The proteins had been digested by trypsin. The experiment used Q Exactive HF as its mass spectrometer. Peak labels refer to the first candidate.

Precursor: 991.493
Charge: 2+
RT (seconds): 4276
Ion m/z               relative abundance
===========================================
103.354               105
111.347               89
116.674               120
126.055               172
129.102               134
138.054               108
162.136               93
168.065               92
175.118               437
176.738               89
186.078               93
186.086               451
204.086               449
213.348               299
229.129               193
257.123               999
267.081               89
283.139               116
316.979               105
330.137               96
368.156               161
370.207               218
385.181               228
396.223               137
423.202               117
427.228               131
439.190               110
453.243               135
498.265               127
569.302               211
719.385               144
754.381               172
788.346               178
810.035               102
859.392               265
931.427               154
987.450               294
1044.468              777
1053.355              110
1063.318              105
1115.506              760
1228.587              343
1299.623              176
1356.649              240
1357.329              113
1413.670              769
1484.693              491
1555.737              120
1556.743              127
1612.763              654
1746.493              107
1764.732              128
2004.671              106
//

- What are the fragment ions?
  y1+ = 175.12; y6+ = 788.35; y7+ = 859.39; y9+ = 987.45; y10+ = 1044.47; y11+ = 1115.51; y12+ = 1228.59; y13+ = 1299.62; y14+ = 1356.65; y15+ = 1413.67; y16+ = 1484.69; y17+ = 1555.74; y18+ = 1612.76; b2+ = 186.09; b3+ = 257.12; b4+ = 370.21; b5+ = 427.23; b6+ = 498.27; b7+ = 569.30; b10+ = 754.38; a3+ = 229.13; y17+ M+1 = 1556.74

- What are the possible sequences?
  * NAAIGAAGGALAGGAAGYYTER | confident